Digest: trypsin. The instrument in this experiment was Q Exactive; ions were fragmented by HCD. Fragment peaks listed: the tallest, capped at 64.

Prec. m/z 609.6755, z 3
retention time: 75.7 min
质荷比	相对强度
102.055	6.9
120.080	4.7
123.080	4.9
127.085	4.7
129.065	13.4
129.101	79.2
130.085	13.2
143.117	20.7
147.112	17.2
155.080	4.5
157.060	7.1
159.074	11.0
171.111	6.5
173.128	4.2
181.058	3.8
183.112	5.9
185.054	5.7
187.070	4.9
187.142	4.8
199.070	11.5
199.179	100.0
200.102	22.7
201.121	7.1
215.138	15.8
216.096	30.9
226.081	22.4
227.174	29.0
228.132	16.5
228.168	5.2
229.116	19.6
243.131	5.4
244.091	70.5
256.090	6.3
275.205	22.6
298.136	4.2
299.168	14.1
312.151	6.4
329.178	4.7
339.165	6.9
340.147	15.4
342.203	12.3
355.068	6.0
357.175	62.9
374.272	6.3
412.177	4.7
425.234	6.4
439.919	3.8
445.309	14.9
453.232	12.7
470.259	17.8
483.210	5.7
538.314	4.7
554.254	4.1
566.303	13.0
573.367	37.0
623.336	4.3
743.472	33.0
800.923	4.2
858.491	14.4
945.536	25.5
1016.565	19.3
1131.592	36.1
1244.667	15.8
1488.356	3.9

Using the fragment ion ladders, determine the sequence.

Converting the precursor at m/z 609.6755 (3+) to neutral mass gives 1826.005 Da.

Stepping through the y ions from the C-terminus, beginning from water plus a proton (19.018):
y1 147.112: +128.094 = K
y2 275.205: +128.093 = K
y3 374.272: +99.067 = V
y4 445.309: +71.037 = A
y(n) 573.367: +128.058 = a gap that may be Q, or A + G (this step gives no order)
y(n) 743.472: +170.105 = a gap that may be A + V, or G + L/I (this step gives no order)
y(n) 858.491: +115.019 = a gap consistent with D
y(n) 945.536: +87.045 = S
y(n) 1016.565: +71.029 = A
y(n) 1131.592: +115.027 = D
y(n) 1244.667: +113.075 = L/I
From the end of the y ladder to the whole peptide (MH+): 582.34 = a stretch that the mass alone does not identify

b series | from N-terminus | start H+ (1.007):
b2 227.174: +226.167 = a gap consistent with L/I + L/I
b4 470.259: +243.085 = a gap that may be D + Q, or E + N, or G + W (this step gives no order)

Joining the ladders at b 470.259 and y 1244.667: 113.09 = L/I

These steps get as far as [gap 226.167][gap 243.085]LLDAS[gap 115.019][gap 170.105][gap 128.058]AVKK, leaving the gaps open. Each L may be isoleucine.

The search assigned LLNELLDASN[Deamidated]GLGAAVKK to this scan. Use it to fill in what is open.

LL accounts for the 226.167 gap (calc. 226.168).
NE accounts for the 243.085 gap (calc. 243.086).
N[Deamidated] accounts for the 115.019 gap (calc. 115.027).
GL accounts for the 170.105 gap (calc. 170.106).
GA accounts for the 128.058 gap (calc. 128.059).
Peptide mass: 1826.015 Da (calculated).

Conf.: 99%
Fragment assignments: {"199.179": "a2", "129.101": "y1-H2O", "244.091": "NE internal", "357.175": "LNE internal", "573.367": "y6", "1131.592": "y12", "743.472": "y8", "216.096": "NE-CO internal", "227.174": "b2", "945.536": "y10", "200.102": "GAA internal", "275.205": "y2", "226.081": "NE-H2O internal", "143.117": "GL-CO internal", "229.116": "LD internal", "1016.565": "y11", "470.259": "b4", "147.112": "y1", "228.132": "LN internal", "215.138": "EL-CO internal", "1244.667": "y13", "445.309": "y4", "858.491": "y9", "299.168": "GLGA internal", "129.065": "GA internal", "130.085": "y1-NH3", "566.303": "y12^2", "453.232": "b4-NH3", "159.074": "AS internal", "201.121": "LD-CO internal", "102.055": "immonium E", "339.165": "LNE-H2O internal", "171.111": "GL internal", "374.272": "y3", "243.131": "EL internal", "228.168": "VK internal", "187.070": "DA internal", "800.923": "y16^2"}